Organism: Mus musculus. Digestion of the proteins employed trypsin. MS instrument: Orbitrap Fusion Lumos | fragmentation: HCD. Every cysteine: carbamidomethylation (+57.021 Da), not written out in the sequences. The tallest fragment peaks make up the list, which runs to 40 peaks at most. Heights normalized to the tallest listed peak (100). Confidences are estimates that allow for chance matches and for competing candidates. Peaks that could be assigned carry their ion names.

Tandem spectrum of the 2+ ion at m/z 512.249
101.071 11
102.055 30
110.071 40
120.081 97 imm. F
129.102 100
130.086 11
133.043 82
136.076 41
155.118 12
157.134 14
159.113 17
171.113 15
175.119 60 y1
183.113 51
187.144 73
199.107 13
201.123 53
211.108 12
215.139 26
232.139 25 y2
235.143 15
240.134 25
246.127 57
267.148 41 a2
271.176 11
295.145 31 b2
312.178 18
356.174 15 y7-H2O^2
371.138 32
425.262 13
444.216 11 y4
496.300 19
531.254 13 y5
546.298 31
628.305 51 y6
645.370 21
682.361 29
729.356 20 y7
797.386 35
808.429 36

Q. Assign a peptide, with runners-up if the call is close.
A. FFTPSPDGR (prob. 0.99)

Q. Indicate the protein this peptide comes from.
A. Histone acetyltransferase KAT6A (Kat6a, Q8BZ21), residues 415 to 423 (other genes whose proteins hold it: 1).

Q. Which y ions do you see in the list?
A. y1, y2, y4, y5, y6 and y7.